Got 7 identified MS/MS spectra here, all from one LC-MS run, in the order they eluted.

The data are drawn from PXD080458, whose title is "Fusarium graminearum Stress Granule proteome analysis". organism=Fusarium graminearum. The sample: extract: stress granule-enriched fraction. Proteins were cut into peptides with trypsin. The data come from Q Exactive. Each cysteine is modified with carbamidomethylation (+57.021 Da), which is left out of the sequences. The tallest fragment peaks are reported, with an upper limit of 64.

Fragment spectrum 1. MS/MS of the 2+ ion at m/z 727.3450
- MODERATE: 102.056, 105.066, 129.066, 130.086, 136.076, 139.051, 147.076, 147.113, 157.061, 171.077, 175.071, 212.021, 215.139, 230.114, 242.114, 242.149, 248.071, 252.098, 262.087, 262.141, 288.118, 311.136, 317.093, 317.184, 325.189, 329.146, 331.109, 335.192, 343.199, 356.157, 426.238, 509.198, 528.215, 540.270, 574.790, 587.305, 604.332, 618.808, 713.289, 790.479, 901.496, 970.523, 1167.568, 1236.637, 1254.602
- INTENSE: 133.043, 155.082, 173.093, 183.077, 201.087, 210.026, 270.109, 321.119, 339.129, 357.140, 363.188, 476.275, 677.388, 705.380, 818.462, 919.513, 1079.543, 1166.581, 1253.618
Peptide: EASSCTLTQLTS[Formyl]K - very likely
Calculated mass: 1452.6766 Da; Protein: Small ribosomal subunit protein eS1 (RPS1, A0A2H3HJP7); Residues: 175-187; Measured neutral mass: 1452.675 Da
Annotation: a1 = 102.06 | y1-NH3 = 130.09 | immonium C(cam) = 133.04 | internal SS-CO = 147.08 | y1 = 147.11 | internal SS-H2O = 157.06 | a2 = 173.09 | internal SS = 175.07 | b2-H2O = 183.08 | b2 = 201.09 | internal TL = 215.14 | internal TQ = 230.11 | internal QL = 242.15 | internal SC = 248.07 | internal CT = 262.09 | y2 = 262.14 | b3-H2O = 270.11 | b3 = 288.12 | internal LTQ-H2O = 325.19 | internal LTQ = 343.20 | b4-H2O = 357.14 | y3 = 363.19 | y4 = 476.28 | y9++ = 540.27 | y10-H2O++ = 574.79 | y5-NH3 = 587.31 | y5 = 604.33 | y6 = 705.38 | y7 = 818.46 | y8-H2O = 901.50 | y8 = 919.51 | y9 = 1079.54 | y10 = 1166.58 | y11 = 1253.62

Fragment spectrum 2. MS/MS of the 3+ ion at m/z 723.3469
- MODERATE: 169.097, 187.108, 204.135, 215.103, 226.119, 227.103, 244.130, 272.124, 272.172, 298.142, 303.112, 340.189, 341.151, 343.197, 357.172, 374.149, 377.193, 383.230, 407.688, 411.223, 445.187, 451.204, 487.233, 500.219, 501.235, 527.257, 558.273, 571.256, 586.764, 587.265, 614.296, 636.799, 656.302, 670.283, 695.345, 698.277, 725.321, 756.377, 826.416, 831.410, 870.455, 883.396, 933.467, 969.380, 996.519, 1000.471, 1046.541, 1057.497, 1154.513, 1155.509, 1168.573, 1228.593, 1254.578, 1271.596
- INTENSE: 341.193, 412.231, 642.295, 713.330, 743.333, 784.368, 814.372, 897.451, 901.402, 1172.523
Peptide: APEICAAALVN[Deamidated]GVSASEDAHGK - very likely
Calculated mass: 2167.0215 Da; Protein: Ww domain-containing oxidoreductase (FUG_LOCUS386925, A0A2H3H917); Residues: 289-310; Measured neutral mass: 2167.019 Da
Annotation: b2 = 169.10 | y2-NH3 = 187.11 | y2 = 204.14 | internal VN[Deamidated] = 215.10 | internal GVS-H2O = 226.12 | internal PE = 227.10 | internal GVS = 244.13 | internal VN[Deamidated]G = 272.12 | b3 = 298.14 | internal CAA = 303.11 | internal PEI = 340.19 | y3 = 341.19 | internal CAAA = 374.15 | a4 = 383.23 | y8++ = 407.69 | b4 = 411.22 | y4 = 412.23 | y9++ = 451.20 | internal PEIC = 500.22 | y5 = 527.26 | b5 = 571.26 | y12++ = 586.76 | y12++ isotope = 587.27 | a6 = 614.30 | b6 = 642.30 | y6 = 656.30 | b7 = 713.33 | y7-H2O = 725.32 | y7 = 743.33 | a8 = 756.38 | b8 = 784.37 | y8 = 814.37 | y9-H2O = 883.40 | b9 = 897.45 | y9 = 901.40 | b10 = 996.52 | y10 = 1000.47 | y11 = 1057.50 | y12-H2O = 1154.51 | y12-H2O isotope = 1155.51 | b12 = 1168.57 | y12 = 1172.52 | y13 = 1271.60

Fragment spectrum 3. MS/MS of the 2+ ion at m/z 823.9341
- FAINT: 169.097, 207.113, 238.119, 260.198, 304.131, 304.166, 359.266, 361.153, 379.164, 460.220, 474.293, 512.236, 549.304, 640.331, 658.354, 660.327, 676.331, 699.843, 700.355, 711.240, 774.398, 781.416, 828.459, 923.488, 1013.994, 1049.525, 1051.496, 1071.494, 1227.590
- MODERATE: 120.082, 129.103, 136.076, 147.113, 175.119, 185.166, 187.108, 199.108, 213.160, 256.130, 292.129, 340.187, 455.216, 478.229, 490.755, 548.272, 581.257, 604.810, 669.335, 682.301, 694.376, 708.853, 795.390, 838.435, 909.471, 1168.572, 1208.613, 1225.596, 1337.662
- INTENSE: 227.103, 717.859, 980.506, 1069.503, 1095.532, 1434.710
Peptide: VIPELN[Deamidated]GKLTGMSMR - near certain
Calculated mass: 1645.8531 Da; Protein: Glyceraldehyde-3-phosphate dehydrogenase (FUG_LOCUS356247, A0A2H3FL45); Residues: 220-234; Measured neutral mass: 1645.854 Da
Annotation: y1 = 175.12 | a2 = 185.17 | internal PE-CO = 199.11 | b2 = 213.16 | internal PE = 227.10 | internal IPE = 340.19 | internal PELN[Deamidated] = 455.22 | y9++ = 490.76 | internal PELN[Deamidated]G = 512.24 | y10++ = 548.27 | y5 = 581.26 | y11++ = 604.81 | internal PELN[Deamidated]GK = 640.33 | y12-H2O++ = 660.33 | y12++ = 669.34 | y6 = 682.30 | y13-H2O++ = 708.85 | y13++ = 717.86 | y14++ = 774.40 | y7 = 795.39 | y8 = 923.49 | y9 = 980.51 | y10 = 1095.53 | y11 = 1208.61 | y12 = 1337.66 | y13 = 1434.71

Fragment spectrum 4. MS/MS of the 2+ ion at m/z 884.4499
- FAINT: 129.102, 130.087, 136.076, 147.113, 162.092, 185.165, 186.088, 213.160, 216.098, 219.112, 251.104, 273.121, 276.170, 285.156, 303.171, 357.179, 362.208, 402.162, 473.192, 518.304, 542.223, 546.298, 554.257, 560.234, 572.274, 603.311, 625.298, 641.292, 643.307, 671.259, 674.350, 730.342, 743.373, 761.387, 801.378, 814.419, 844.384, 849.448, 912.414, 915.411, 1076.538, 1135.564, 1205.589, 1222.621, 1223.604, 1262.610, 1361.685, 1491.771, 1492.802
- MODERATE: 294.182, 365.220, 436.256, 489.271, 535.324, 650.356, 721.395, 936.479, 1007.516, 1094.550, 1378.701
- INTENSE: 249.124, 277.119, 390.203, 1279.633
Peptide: [Delta:H(2)C(2)]-SYIVGQSASQADVAAFK - very likely
Calculated mass: 1766.8839 Da; Protein: Elongation factor 1-beta (FUG_LOCUS257877, A0A2H3FTD3); Residues: 23-39; Measured neutral mass: 1766.885 Da
Annotation: y1-H2O = 129.10 | y1-NH3 = 130.09 | immonium Y = 136.08 | y1 = 147.11 | internal IV-CO = 185.17 | internal GQ = 186.09 | internal IV = 213.16 | internal QS = 216.10 | internal AF = 219.11 | a2 = 249.12 | internal GQS = 273.12 | y2-H2O = 276.17 | b2 = 277.12 | internal VGQ = 285.16 | y2 = 294.18 | internal ADVA = 357.18 | a3 = 362.21 | y3 = 365.22 | b3 = 390.20 | internal SQAD = 402.16 | y4 = 436.26 | b4 = 489.27 | y5-NH3 = 518.30 | y5 = 535.32 | b5 = 546.30 | y6 = 650.36 | b6 = 674.35 | y7 = 721.40 | b7-H2O = 743.37 | b7 = 761.39 | b8-H2O = 814.42 | y8 = 849.45 | y9 = 936.48 | y10 = 1007.52 | y11-H2O = 1076.54 | y11 = 1094.55 | y12-NH3 = 1205.59 | y12 = 1222.62 | y13-NH3 = 1262.61 | y13 = 1279.63 | y14-NH3 = 1361.69 | y14 = 1378.70 | y15 = 1491.77

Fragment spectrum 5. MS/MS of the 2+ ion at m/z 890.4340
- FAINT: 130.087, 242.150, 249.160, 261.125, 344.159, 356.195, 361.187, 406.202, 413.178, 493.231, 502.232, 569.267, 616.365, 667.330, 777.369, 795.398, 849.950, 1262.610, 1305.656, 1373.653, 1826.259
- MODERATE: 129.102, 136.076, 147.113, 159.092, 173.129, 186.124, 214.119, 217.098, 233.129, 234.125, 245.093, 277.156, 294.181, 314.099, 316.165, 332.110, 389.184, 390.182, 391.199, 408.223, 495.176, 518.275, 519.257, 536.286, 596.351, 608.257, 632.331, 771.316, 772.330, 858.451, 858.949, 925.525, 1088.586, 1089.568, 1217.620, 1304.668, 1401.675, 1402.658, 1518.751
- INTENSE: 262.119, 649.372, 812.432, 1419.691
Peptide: FNVN[Deamidated]SEYLYIQNFK - very likely
Calculated mass: 1778.8516 Da; Protein: End binding 1 protein (FUG_LOCUS103818, A0A1B0P444); Residues: 50-63; Measured neutral mass: 1778.853 Da
Annotation: y1-H2O = 129.10 | y1-NH3 = 130.09 | immonium Y = 136.08 | y1 = 147.11 | internal NV-CO = 186.12 | internal NV = 214.12 | a2 = 234.13 | internal IQ = 242.15 | b2-NH3 = 245.09 | b2 = 262.12 | y2-NH3 = 277.16 | y2 = 294.18 | internal N[Deamidated]SE-H2O = 314.10 | internal N[Deamidated]SE = 332.11 | b3-NH3 = 344.16 | internal IQN = 356.20 | b3 = 361.19 | y3-NH3 = 391.20 | internal EYL = 406.20 | y3 = 408.22 | internal SEYL = 493.23 | internal N[Deamidated]SEY = 495.18 | y4-H2O = 518.28 | y4-NH3 = 519.26 | y4 = 536.29 | y5-NH3 = 632.33 | y5 = 649.37 | y6-NH3 = 795.40 | y6 = 812.43 | y7 = 925.53 | y8 = 1088.59 | y9 = 1217.62 | y10 = 1304.67 | y11-H2O = 1401.68 | y11-NH3 = 1402.66 | y11 = 1419.69 | y12 = 1518.75

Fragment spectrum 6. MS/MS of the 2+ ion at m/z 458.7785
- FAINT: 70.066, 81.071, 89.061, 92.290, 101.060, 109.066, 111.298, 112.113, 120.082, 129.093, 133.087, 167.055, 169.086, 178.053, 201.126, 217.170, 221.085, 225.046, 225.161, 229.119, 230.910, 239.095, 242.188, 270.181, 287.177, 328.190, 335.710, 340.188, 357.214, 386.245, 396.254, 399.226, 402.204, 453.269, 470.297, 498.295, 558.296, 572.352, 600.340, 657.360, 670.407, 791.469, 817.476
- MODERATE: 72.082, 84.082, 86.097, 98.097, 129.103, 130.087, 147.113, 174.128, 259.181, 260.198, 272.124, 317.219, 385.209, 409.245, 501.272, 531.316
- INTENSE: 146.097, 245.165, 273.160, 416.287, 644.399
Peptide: [Delta:H(2)C(2)]-VFLDVGLK - very likely
Calculated mass: 915.5430 Da; Protein: Large ribosomal subunit protein uL18 C-terminal eukaryotes domain-containing protein (FUG_LOCUS178998, A0A2H3GVD0); Residues: 146-153; Measured neutral mass: 915.542 Da
Annotation: immonium V = 72.08 | immonium K-NH3 = 84.08 | immonium L/I = 86.10 | a1 = 98.10 | immonium F = 120.08 | y1-H2O = 129.10 | y1-NH3 = 130.09 | y1 = 147.11 | internal LD = 229.12 | y2-H2O = 242.19 | a2 = 245.17 | y2 = 260.20 | internal VGL = 270.18 | internal DVG = 272.12 | b2 = 273.16 | y3 = 317.22 | internal LDV = 328.19 | internal LDVG = 385.21 | b3 = 386.25 | y4 = 416.29 | b4 = 501.27 | y5 = 531.32 | b5 = 600.34 | y6 = 644.40 | b6 = 657.36 | y7 = 791.47

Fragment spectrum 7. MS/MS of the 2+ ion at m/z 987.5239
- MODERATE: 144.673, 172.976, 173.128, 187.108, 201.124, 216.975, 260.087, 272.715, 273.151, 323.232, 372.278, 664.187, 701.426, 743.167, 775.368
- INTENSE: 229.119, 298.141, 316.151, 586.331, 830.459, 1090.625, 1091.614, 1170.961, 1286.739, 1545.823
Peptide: VESLN[Deamidated]GSPVFIEALADIAK - very likely
Calculated mass: 1973.0357 Da; Protein: Ferrochelatase (FUG_LOCUS541751, A0A2H3HB20); Residues: 361-379; Measured neutral mass: 1973.033 Da
Annotation: a2 = 201.12 | b2 = 229.12 | internal N[Deamidated]GS = 260.09 | b3-H2O = 298.14 | b3 = 316.15 | y7 = 701.43 | y8 = 830.46 | y10 = 1090.63 | y12 = 1286.74 | y15 = 1545.82